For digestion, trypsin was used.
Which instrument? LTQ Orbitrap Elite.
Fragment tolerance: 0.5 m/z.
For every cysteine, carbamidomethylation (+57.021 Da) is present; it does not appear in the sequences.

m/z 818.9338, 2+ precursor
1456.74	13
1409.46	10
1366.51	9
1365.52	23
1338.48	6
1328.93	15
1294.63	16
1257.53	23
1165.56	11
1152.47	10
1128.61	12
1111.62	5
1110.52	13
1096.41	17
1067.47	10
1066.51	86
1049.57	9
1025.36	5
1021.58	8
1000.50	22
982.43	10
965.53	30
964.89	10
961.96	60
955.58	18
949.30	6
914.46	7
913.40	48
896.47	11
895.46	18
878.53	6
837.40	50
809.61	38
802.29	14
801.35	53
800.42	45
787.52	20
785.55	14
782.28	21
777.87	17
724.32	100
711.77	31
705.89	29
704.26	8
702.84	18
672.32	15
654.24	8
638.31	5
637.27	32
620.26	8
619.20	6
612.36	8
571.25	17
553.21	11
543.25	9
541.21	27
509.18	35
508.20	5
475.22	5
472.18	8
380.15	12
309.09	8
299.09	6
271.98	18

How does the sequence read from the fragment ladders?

Precursor neutral mass is 1635.853 Da (m/z 818.9338, charge state 2+).

y ions, from the C-terminus, starting at water plus a proton (19.018):
y 309.09: +290.07 = an unresolved gap
y 380.15: +71.06 = A
y 509.18: +129.03 = E
y 637.27: +128.09 = K/Q
y 724.32: +87.05 = S
y 837.40: +113.08 = L/I
y 965.53: +128.13 = K/Q
y 1066.51: +100.98 = T
y 1165.56: +99.05 = V
y 1294.63: +129.07 = E
Between the last y ion and the whole peptide (MH+): 342.23 = maybe R + W; order not shown

b-ion series, N-terminus onward, starting at 1.007 (a proton):
b 472.18: +471.17 = an unresolved gap
b 571.25: +99.07 = V
b 672.32: +101.07 = T
b 800.42: +128.10 = K/Q
b 913.40: +112.98 = L/I
b 1000.50: +87.10 = S
b 1128.61: +128.11 = K/Q
b 1257.53: +128.92 = E
b 1456.74: +199.21 = maybe A + K/Q; order not shown
From the last b ion to the whole peptide (MH+, less water): 162.11 = an unresolved gap

Given the precursor mass, the b ion at 1456.74 and the y ion at 309.09 break bonds that are 127.96 apart: K/Q

That gives [gap 342.23]EVT(K/Q)LS(K/Q)EA(K/Q)[gap 162.11]; these steps do not settle the rest. L = Leu or Ile.

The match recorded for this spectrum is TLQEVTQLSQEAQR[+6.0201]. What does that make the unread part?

Gap 342.23 -> TLQ (342.190)
Gap 162.11 -> R[+6.0201] (162.121)
Peptide mass: 1635.852 Da (calculated).

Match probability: 99%
Fragment assignments:
309.09	y2
380.15	y3
472.18	b4
509.18	y4
543.25	a5
553.21	b5-H2O
571.25	b5
619.20	y5-H2O
620.26	y5-NH3
637.27	y5
638.31	y5 M+1
654.24	b6-H2O
672.32	b6
702.84	y12-H2O(2+)
711.77	y12(2+)
724.32	y6
782.28	b7-H2O
800.42	b7
809.61	precursor-H2O(2+)
837.40	y7
895.46	b8-H2O
913.40	b8
914.46	b8 M+1
965.53	y8
982.43	b9-H2O
1000.50	b9
1049.57	y9-NH3
1066.51	y9
1067.47	y9 M+1
1110.52	b10-H2O
1128.61	b10
1165.56	y10
1257.53	b11
1294.63	y11
1456.74	b13